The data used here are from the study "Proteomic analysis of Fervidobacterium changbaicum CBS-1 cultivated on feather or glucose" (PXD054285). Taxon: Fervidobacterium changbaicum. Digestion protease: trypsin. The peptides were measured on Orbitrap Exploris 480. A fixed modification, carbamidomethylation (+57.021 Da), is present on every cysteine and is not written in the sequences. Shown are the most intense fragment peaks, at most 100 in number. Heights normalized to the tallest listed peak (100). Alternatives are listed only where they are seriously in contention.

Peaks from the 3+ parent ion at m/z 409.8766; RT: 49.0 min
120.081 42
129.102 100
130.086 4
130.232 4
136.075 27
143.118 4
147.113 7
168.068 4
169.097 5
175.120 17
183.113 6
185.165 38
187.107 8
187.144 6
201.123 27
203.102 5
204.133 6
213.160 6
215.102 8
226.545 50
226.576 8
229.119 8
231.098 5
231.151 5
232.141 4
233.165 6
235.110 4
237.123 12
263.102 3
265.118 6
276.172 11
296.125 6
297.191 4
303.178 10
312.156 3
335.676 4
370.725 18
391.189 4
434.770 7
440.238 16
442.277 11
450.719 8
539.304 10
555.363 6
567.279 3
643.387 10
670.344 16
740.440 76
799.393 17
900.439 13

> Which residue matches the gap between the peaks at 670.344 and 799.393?
The gap comes to 129.049. The residue that fits is glutamate (E), residue mass 129.043.

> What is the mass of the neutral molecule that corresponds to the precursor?
Taking the proton mass 1.00728 off the m/z and then multiplying by 3 gives 1226.608 Da.

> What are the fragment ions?
175.12 (y1) | 187.11 (a2) | 215.10 (b2) | 303.18 (y2) | 335.68 (y5++) | 391.19 (y6-H2O++) | 440.24 (y3) | 450.72 (y7++) | 539.30 (y4) | 670.34 (y5) | 799.39 (y6) | 900.44 (y7)

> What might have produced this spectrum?
* VDLTEMVHQR [almost certain, 99%]

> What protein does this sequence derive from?
Ferredoxin (CBS1_01760, A0ABX5QQ45), residues 501 to 510.